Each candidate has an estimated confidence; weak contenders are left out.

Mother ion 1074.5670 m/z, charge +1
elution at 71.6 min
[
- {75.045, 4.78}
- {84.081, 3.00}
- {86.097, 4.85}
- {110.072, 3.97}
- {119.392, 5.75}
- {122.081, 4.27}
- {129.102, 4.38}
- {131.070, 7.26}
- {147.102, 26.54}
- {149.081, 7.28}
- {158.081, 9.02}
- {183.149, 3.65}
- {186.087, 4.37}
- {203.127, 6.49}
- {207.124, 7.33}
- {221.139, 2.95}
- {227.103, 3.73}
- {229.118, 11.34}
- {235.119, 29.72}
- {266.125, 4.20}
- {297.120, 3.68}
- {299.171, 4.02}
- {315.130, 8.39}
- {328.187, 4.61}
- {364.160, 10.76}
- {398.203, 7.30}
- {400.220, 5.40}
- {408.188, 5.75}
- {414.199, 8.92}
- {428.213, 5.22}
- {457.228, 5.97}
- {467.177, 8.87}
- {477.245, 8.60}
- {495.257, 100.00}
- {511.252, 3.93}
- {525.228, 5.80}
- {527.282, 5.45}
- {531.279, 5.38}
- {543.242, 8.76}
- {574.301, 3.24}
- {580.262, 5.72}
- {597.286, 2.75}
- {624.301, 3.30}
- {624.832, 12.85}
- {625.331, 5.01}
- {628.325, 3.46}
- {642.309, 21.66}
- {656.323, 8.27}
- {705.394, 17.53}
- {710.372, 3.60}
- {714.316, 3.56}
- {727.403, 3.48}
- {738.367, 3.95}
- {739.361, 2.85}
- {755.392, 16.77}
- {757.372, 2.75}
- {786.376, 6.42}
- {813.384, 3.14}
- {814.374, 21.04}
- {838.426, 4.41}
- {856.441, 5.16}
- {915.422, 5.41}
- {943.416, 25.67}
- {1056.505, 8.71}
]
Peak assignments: 86.097 = L/I immonium; 229.118 = b2+; 328.187 = b3+; 457.228 = b4+; 624.301 = b6-H2O+; 642.309 = b6+; 727.403 = a7+; 738.367 = b7-NH3+; 755.392 = b7+; 838.426 = b8-H2O+; 856.441 = b8+
Ranking:
1) VEVEGQITSL | fairly confident
Theoretical neutral mass: 1073.5605 Da
Cleavages seen: 6 of 9
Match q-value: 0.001
Protein match: Sodium- and chloride-dependent taurine transporter (SLC6A6, P31641)
Precursor neutral mass: 1073.560 Da
Order taken from the database: V1-E2, G5-Q6, S9-L10

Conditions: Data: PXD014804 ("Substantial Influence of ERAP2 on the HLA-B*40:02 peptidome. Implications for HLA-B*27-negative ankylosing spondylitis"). Sample source (organism): Homo sapiens. The peptides were measured without protease digestion. Which instrument and fragmentation? Q Exactive and HCD.